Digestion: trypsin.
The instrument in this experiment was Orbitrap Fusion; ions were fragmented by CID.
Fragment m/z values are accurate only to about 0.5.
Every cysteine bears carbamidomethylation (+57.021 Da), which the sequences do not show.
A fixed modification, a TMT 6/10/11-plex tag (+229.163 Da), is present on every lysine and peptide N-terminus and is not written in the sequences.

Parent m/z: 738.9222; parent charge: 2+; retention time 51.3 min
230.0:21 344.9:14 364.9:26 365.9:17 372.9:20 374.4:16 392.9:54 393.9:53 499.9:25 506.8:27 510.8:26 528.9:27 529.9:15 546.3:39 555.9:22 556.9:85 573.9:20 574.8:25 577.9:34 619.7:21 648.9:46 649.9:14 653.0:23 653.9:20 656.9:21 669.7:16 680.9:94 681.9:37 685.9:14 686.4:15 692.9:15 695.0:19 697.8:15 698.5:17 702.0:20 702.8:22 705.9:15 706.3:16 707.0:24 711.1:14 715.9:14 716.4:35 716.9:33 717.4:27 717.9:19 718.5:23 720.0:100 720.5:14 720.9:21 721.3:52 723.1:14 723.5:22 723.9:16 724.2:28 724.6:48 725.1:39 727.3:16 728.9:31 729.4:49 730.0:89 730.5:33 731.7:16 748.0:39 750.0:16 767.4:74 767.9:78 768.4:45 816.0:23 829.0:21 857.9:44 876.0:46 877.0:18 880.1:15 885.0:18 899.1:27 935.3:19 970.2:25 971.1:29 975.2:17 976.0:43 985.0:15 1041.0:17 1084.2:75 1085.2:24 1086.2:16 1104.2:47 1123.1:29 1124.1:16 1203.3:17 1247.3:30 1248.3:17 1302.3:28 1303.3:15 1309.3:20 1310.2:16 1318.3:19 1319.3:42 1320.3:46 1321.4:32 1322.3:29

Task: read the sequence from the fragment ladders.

Taking the precursor at m/z 738.9222 with its charge of 2+, we get a neutral mass of 1475.830 Da.

The y series goes from the C-terminus, and its starting value is water plus a proton (19.018):
y(n) 372.9: +353.9 = residues not identified by this step
y(n) 899.1: +526.2 = residues not identified by this step
y(n) 970.2: +71.1 = A
y(n) 1084.2: +114.0 = N
MH+ - last y ion: 392.6 = Y with the terminal +229.16

b series | from N-terminus | start H+ (1.007):
b1 392.9: +391.9 = Y with the terminal +229.16
b2 506.8: +113.9 = N
b3 577.9: +71.1 = A
b4 648.9: +71.0 = A
b5 748.0: +99.1 = V
b6 876.0: +128.0 = Q
b7 975.2: +99.2 = V
b8 1104.2: +129.0 = E
b9 1203.3: +99.1 = V
b10 1302.3: +99.0 = V
Last b -> MH+ - H2O (whole peptide): 156.5 = R

The matched peptide reads YNAAVQVEVVR and has a calculated mass of 1475.830 Da.

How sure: very high
Fragment matches: 364.9 -> a1 or y6 2+; 372.9 -> y3; 392.9 -> b1; 506.8 -> b2; 577.9 -> b3; 648.9 -> b4; 649.9 -> b4 iso1; 711.1 -> y6-H2O; 730.0 -> parent-H2O 2+; 748.0 -> b5; 876.0 -> b6; 877.0 -> b6 iso1; 899.1 -> y8; 970.2 -> y9; 975.2 -> b7; 1084.2 -> y10; 1085.2 -> y10 iso1; 1104.2 -> b8; 1203.3 -> b9; 1302.3 -> b10; 1303.3 -> b10 iso1